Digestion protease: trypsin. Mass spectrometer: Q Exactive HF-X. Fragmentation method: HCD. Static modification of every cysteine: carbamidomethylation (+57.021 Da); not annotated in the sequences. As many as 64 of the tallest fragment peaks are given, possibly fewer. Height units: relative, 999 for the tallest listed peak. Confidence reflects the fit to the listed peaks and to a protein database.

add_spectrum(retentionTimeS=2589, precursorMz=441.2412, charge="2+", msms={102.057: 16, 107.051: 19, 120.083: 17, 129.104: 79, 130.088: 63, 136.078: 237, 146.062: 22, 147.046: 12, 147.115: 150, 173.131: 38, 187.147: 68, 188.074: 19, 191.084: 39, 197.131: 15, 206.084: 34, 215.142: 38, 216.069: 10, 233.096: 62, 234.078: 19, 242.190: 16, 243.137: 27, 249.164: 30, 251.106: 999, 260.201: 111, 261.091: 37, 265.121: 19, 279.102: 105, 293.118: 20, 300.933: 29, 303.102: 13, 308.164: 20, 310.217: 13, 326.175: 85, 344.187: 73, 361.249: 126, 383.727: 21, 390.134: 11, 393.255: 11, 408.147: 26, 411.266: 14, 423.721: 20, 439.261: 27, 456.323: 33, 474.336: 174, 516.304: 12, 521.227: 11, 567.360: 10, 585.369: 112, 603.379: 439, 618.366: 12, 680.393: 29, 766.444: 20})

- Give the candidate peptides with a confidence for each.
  {"DYELTIK": "near certain, 99%"}

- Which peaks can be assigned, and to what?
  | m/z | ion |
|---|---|
| 102.06 | Imm-E |
| 129.10 | y1-H2O |
| 130.09 | y1-NH3 |
| 136.08 | Imm-Y |
| 147.12 | y1 |
| 187.15 | internal LT-CO |
| 197.13 | internal LT-H2O |
| 215.14 | internal LT |
| 242.19 | y2-H2O |
| 243.14 | internal EL |
| 251.11 | a2 |
| 260.20 | y2 |
| 261.09 | b2-H2O |
| 265.12 | internal YE-CO |
| 279.10 | b2 |
| 293.12 | internal YE |
| 326.18 | internal ELT-H2O |
| 344.19 | internal ELT |
| 361.25 | y3 |
| 383.73 | y6 2+ |
| 390.13 | b3-H2O |
| 408.15 | b3 |
| 456.32 | y4-H2O |
| 474.34 | y4 |
| 521.23 | b4 |
| 585.37 | y5-H2O |
| 603.38 | y5 |
| 766.44 | y6 |